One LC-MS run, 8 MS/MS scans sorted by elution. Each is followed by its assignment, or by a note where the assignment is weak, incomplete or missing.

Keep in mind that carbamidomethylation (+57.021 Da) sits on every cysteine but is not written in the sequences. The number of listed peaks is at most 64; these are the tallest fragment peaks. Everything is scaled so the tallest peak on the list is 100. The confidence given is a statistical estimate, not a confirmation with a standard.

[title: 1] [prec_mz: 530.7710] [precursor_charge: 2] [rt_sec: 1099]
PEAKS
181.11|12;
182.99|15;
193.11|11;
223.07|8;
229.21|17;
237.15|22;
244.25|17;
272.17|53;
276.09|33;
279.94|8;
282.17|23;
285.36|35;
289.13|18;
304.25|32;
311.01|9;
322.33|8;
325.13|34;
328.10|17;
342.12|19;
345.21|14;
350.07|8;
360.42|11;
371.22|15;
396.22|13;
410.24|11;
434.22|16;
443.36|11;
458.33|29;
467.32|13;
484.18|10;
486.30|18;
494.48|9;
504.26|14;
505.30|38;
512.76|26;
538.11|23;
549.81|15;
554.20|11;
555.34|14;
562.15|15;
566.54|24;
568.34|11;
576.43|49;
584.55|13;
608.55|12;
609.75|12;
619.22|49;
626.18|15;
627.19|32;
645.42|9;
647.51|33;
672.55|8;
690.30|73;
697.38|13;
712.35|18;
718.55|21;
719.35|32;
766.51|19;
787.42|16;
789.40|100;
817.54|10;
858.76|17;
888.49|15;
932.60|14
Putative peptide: AAEVASNAAEK, 55%
Assignments: y8 (789.40); y7 (690.30); b3 (272.17); y6 (619.22); y2 (276.09); b4 (371.22)

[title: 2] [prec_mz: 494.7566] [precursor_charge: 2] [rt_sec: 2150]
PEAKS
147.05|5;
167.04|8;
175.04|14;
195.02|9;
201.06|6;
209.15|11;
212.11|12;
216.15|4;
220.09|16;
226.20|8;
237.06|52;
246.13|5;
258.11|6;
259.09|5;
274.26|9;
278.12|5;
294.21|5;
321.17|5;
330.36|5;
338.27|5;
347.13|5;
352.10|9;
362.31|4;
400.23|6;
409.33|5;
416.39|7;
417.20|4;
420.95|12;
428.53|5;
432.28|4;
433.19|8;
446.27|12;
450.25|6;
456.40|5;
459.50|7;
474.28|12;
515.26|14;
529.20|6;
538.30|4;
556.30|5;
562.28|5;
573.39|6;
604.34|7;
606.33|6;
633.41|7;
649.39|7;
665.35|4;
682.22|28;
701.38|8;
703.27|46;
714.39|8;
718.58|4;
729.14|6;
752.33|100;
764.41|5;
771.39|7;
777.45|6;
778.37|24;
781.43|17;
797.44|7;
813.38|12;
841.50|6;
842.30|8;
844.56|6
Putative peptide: VHPYPGYR, 50%
Assignments: y6 (752.33); b2 (237.06); y1 (175.04); a2 (209.15); y2-NH3 (321.17); y2 (338.27)

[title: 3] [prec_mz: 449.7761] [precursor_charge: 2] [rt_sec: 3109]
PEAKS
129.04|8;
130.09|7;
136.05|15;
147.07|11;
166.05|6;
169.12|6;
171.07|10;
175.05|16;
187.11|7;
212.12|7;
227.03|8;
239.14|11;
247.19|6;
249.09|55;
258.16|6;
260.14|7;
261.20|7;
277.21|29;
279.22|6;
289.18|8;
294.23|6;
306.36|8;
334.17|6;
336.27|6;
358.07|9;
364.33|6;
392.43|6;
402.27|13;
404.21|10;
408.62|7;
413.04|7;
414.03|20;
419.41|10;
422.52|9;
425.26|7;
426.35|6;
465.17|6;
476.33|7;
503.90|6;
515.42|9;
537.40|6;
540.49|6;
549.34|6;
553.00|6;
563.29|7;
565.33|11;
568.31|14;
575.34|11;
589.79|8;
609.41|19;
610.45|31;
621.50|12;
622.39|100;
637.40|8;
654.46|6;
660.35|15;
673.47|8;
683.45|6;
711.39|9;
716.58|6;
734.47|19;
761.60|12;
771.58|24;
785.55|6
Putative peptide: not identified

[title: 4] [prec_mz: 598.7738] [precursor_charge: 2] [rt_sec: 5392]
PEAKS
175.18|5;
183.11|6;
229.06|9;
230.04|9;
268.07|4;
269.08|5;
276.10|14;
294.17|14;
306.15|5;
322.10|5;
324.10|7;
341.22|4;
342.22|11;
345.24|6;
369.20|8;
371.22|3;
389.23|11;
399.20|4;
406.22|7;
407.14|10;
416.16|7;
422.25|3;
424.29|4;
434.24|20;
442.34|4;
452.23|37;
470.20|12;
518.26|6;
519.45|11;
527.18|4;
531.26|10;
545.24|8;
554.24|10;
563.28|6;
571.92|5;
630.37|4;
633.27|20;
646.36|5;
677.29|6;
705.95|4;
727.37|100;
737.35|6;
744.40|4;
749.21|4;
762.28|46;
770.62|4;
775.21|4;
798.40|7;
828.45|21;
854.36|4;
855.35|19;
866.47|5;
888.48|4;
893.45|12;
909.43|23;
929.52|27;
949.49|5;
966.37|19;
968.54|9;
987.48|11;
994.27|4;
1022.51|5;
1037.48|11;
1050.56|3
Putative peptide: NNLGDETFMR, 80%
Assignments: b7-NH3 (727.37); y7 (855.35); b3 (342.22); y4 (554.24); y8 (968.54); b2 (229.06); y6 (798.40); b3-H2O (324.10); y1 (175.18); b9 (1022.51); y2 (306.15); b7 (744.40); b4 (399.20); a4 (371.22)

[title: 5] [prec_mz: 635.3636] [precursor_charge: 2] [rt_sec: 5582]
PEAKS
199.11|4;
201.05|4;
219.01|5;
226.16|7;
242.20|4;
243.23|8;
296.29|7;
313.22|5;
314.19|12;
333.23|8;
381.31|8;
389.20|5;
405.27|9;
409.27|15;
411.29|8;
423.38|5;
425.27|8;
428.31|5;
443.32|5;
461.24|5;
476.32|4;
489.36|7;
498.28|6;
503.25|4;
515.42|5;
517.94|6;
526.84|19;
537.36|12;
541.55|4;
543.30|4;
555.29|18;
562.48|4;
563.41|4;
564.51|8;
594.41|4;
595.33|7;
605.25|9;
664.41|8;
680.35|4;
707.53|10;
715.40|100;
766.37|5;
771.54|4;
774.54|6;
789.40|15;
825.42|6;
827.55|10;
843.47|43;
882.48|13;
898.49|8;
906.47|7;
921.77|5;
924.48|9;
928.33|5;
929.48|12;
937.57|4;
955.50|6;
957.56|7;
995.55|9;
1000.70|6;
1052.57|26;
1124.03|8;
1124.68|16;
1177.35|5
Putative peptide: EALLQPEGVVSK, 90%
Theoretical neutral mass: 1268.6976 Da | Share of listed intensity explained: 42% | Bonds covered: 6 of 11 | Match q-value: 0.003 | Protein's organism: Leishmania donovani
Assignments: y7 (715.40); y8 (843.47); y10-NH3 (1052.57); b5 (555.29); b4-H2O (409.27); b5-H2O (537.36); b3 (314.19); y3 (333.23); y5 (489.36); b3-H2O (296.29); y8-H2O (825.42); b9 (937.57); b2 (201.05)

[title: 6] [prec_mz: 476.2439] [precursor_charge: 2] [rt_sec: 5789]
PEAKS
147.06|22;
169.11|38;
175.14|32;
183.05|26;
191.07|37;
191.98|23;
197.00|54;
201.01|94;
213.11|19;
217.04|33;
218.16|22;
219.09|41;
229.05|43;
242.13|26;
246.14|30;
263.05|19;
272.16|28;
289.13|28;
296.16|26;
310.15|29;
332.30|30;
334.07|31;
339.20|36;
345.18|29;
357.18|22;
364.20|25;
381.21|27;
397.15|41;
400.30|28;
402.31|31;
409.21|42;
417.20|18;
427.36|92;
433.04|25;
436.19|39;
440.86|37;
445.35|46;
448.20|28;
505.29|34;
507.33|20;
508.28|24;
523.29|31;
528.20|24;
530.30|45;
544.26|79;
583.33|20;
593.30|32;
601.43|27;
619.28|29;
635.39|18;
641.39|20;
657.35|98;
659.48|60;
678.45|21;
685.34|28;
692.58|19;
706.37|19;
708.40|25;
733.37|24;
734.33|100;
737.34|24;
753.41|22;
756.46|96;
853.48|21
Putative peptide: AFDLCVAR, 95%
Theoretical neutral mass: 950.4644 Da | Share of listed intensity explained: 18% | Bonds covered: 7 of 7 | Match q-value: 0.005
Assignments: b2-H2O (201.01); b2 (219.09); a2 (191.07); y7++ (440.86); y4 (505.29); y1 (175.14); b3 (334.07); y2 (246.14); y3 (345.18); y6 (733.37); b6 (706.37)

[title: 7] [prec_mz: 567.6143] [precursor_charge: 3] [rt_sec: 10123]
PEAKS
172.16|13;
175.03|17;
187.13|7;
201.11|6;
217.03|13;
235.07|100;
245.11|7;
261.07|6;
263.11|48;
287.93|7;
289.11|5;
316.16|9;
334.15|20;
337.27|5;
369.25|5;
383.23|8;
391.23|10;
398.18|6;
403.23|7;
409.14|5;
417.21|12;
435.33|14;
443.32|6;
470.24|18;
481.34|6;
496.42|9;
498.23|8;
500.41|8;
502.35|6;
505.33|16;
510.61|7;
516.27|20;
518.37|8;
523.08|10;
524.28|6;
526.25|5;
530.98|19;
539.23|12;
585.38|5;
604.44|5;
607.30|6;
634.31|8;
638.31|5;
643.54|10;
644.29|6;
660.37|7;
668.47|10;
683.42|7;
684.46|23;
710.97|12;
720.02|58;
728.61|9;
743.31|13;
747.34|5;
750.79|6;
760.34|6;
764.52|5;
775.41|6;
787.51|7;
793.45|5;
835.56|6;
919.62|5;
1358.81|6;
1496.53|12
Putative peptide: DFATVDDYLHYLTK, 90%
Theoretical neutral mass: 1699.8094 Da | Share of listed intensity explained: 46% | Bonds covered: 4 of 13 | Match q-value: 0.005 | Protein's organism: Leishmania donovani
Assignments: a2 (235.07); y12++ (720.02); b2 (263.11); y11++ (684.46); b5-H2O (516.27); b3 (334.15); b4 (435.33); b4-H2O or y10-H2O+++ (417.21); y12-H2O++ (710.97); b3-H2O (316.16); y10++ (634.31); b2-H2O (245.11); y5-NH3 (644.29); y13++ (793.45)

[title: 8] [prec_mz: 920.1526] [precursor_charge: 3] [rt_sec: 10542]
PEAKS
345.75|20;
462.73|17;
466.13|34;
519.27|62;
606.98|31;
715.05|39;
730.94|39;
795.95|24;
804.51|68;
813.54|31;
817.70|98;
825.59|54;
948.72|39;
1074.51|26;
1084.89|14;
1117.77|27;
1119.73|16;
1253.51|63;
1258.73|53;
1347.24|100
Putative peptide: unassigned

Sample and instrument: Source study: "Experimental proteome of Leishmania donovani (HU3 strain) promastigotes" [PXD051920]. The sample comes from Leishmania donovani. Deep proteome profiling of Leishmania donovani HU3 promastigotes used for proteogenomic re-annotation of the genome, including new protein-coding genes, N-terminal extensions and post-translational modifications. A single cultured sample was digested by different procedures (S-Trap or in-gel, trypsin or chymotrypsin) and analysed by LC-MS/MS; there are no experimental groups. The sample: strain: HU3; material: promastigote cells; time: mid-logarithmic growth phase; medium: RPMI with 10% fetal bovine serum and hemin. Proteins were subjected to digestion with trypsin. The instrument used was LTQ Orbitrap Velos. Low-resolution MS/MS; allow 0.5 m/z on fragment masses.